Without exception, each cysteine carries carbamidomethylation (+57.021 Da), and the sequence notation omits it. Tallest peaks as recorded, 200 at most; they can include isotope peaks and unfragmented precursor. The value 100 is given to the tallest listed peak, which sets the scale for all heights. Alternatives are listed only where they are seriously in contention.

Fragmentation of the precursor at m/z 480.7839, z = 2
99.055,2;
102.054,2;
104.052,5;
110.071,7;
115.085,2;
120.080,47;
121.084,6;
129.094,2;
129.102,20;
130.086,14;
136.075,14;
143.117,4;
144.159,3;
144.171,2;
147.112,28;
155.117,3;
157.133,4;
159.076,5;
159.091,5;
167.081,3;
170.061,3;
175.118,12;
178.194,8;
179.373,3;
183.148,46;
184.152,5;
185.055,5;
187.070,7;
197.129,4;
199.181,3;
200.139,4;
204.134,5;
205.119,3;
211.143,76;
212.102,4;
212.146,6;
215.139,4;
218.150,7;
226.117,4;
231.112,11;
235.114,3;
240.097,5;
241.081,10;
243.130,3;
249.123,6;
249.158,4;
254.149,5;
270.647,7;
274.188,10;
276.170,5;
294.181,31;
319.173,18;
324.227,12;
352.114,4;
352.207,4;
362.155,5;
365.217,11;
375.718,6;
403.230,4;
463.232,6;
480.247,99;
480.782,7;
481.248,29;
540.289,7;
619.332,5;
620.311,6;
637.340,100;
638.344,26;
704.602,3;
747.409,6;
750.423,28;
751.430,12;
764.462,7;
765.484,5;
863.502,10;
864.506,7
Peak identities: 175.118 [y1 +R], 274.188 [y2 +V], 403.230 [y3 +E], 540.289 [y4 +H], 270.647 [y4^2], 637.340 [y5 +P], 319.173 [y5^2], 750.423 [y6 +L], 375.718 [y6^2], 863.502 [y7 +L], 211.143 [b2 +PL], 324.227 [b3 +L], 619.332 [y5-H2O], 620.311 [y5-NH3], 183.148 [a2], 480.782 [parent^2], 463.232 [int(PHEV)], 102.054 [immonium E], 110.071 [immonium H], 184.152 [a2 13C], 212.146 [b2 13C], 638.344 [y5 13C], 751.430 [y6 13C], 864.506 [y7 13C]
What it could be:
1. PLLPHEVR, 99%
PTMs: none | Monoisotopic mass: 959.5553 Da | Share of listed intensity explained: 46% | Protein match: ATPase GET3 (GET3, O43681) | Protein positions: 319-326 | Organism: Homo sapiens | Measured neutral mass: 959.553 Da | Peptide ends: one end was not made by the enzyme

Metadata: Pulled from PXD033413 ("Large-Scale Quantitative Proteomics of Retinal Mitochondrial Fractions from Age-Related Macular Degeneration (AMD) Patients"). The sample is from Homo sapiens. Conditions of this sample: material: retinal pigment epithelium, organelle-enriched fraction; clinical group: early AMD (Minnesota Grading System stage 2). Proteolysis was carried out with trypsin. MS used: Orbitrap Fusion Lumos.